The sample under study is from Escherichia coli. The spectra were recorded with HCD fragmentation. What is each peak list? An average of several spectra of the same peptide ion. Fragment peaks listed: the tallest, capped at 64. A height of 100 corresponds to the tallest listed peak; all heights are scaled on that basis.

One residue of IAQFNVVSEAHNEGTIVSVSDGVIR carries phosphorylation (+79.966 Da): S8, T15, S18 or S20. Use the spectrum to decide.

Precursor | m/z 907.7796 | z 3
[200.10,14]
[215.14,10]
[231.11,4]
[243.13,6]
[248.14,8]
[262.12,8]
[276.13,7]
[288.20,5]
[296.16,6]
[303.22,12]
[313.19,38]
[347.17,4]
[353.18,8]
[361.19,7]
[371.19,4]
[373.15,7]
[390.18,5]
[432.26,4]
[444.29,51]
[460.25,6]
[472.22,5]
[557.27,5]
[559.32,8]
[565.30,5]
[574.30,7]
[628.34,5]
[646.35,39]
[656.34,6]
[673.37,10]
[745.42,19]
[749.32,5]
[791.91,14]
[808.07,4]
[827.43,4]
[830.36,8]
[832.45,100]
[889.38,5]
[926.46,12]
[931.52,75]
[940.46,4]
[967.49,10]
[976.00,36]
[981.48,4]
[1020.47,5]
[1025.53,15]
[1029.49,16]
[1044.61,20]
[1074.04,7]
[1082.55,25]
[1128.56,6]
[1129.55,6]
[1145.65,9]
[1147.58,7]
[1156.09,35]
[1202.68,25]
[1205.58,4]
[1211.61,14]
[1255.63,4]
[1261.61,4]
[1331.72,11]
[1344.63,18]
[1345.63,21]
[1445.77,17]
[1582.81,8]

S8 is the site: IAQFNVVS[Phospho]EAHNEGTIVSVSDGVIR. The modification must be on S8, not on T15, to fit y15++ at 791.91, y12 at 1202.68 and y14 at 1445.77. The site that agrees with y8 at 832.45, y9 at 931.52 and y12 at 1202.68 is S8 and not S18. The evidence from y6 at 646.35, y8 at 832.45 and y9 at 931.52 fits S8 and not S20.

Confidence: 99%
Assigned peaks:
200.10: AQ internal
215.14: TI internal
248.14: QF-CO internal
262.12: FN internal
276.13: QF internal
288.20: y2
296.16: b3-NH3
313.19: b3
347.17: AQF internal
361.19: FNV internal
390.18: QFN internal
432.26: a4
444.29: y4
460.25: b4
557.27: b5-NH3
559.32: y5
574.30: b5
628.34: y6-H2O
646.35: y6
656.34: b6-NH3
673.37: b6
745.42: y7
791.91: y15++
827.43: y16++
830.36: b15-H2O++
832.45: y8
926.46: y18-H3PO4++
931.52: y9
976.00: y19-H3PO4++
1025.53: y20-H3PO4++
1029.49: b19-H2O++
1044.61: y10
1082.55: y21-H3PO4++
1145.65: y11
1156.09: y22-H3PO4++
1202.68: y12
1255.63: y24-H3PO4++
1331.72: y13
1445.77: y14
1582.81: y15